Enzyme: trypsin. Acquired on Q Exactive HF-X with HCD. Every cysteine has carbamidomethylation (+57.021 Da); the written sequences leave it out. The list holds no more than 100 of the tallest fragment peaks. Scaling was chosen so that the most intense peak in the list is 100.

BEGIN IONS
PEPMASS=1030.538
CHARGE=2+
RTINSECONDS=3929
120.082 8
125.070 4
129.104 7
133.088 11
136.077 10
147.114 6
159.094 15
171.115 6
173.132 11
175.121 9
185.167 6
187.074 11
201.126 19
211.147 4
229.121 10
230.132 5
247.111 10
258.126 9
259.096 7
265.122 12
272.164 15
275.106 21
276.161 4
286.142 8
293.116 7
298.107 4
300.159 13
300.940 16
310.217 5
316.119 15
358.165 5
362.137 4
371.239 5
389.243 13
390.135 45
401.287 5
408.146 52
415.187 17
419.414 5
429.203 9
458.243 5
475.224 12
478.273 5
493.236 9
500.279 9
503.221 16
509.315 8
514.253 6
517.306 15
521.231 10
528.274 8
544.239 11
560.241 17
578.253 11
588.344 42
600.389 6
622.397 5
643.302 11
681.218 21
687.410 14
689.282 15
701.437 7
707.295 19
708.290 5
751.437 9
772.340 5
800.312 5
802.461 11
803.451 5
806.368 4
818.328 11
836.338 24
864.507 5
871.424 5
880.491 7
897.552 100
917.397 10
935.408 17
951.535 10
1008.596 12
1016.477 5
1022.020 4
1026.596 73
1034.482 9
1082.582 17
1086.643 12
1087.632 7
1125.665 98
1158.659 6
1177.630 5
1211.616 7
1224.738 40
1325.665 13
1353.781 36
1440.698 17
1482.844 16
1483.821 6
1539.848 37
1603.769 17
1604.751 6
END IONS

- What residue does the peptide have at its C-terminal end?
  Lysine (K).

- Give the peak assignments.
  y1-H2O	129.10
imm(Y)	136.08
y1	147.11
internal LG	171.12
internal GE	187.07
internal PL	211.15
internal DL	229.12
internal EE	259.10
a2	265.12
b2-H2O	275.11
y2	276.16
internal DLG	286.14
b2	293.12
internal GEE-H2O	298.11
internal LGE	300.16
internal PLV	310.22
internal GEE	316.12
internal EEV	358.17
y3	389.24
b3-H2O	390.14
b3	408.15
internal DLGE	415.19
internal LGEE	429.20
a4	493.24
y4-NH3	500.28
b4-H2O	503.22
internal PLVAQ	509.32
y4	517.31
b4	521.23
b5-H2O	560.24
b5	578.25
y5	588.34
internal PLVAQL	622.40
y6	687.41
b6-H2O	689.28
b6	707.30
b7-H2O	818.33
b7	836.34
y8	897.55
b8-H2O	917.40
b8	935.41
y9-H2O	1008.60
b9-H2O	1016.48
prec-NH3 2+	1022.02
y9	1026.60
b9	1034.48
y10	1125.67
y11	1224.74
y12	1353.78
y14	1539.85

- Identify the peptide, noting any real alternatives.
  EYDLGEEVVEPLVAQLEK (prob. 99%)
Probable second peptide in the scan: TVAWYDNEMSYTAQLIR/2 at m/z 1031.00, with y1 175.12, b2 201.13, b3 272.16, b4 458.24, y5 600.39, y6 701.44, y7 864.51, y8 951.54, y9 1082.58, y11 1325.67, y12 1440.70, y13 1603.77